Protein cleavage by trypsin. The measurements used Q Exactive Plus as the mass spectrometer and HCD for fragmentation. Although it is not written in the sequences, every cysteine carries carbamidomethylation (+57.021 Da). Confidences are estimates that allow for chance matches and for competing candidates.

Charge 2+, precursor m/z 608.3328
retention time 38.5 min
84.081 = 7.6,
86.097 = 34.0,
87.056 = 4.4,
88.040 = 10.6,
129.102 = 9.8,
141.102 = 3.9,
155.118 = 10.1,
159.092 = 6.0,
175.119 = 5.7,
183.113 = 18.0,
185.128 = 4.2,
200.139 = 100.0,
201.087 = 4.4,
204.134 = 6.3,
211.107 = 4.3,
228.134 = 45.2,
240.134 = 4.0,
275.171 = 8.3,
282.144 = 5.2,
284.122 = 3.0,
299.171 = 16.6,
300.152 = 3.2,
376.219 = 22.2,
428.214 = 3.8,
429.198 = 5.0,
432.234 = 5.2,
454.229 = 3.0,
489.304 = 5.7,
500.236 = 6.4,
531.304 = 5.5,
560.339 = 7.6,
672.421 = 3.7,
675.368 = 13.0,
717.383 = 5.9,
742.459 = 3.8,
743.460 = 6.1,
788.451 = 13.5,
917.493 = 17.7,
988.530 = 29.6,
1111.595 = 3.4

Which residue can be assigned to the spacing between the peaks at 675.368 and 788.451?
Spacing 113.083 -> leucine or isoleucine (L/I), residue mass 113.084.

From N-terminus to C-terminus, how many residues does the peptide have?
The peptide has 12 residues.

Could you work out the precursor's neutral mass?
Taking the proton mass 1.00728 off the m/z and then multiplying by 2 gives 1214.651 Da.

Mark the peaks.
  204.13 y2 +GK
  275.17 y3 +A
  376.22 y4 +T
  489.30 y5 +I
  560.34 y6 +A
  675.37 y7 +D
  788.45 y8 +I
  917.49 y9 +E
  988.53 y10 +A
  228.13 b2 +NL
  299.17 b3 +A
  428.21 b4 +E
  129.10 y1-H2O
  211.11 b2-NH3
  282.14 b3-NH3
  87.06 a1
  200.14 a2
  185.13 internal LA
  201.09 internal AE
  429.20 internal AEID
  84.08 K-NH3 immonium
  86.10 L/I immonium
  88.04 D immonium

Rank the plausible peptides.
NLAEIDAITAGK (prob. 99%)

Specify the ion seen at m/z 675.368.
m/z 675.368 is assigned as y7, that is, the last 7 residues (DAITAGK), charge 1+.

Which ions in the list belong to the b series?
b2, b3 and b4.

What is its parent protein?
Peptidyl-dipeptidase DCP (CCNA_03816, A0A0H3CG38), residues 65 to 76.

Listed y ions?
y2, y3, y4, y5, y6, y7, y8, y9 and y10.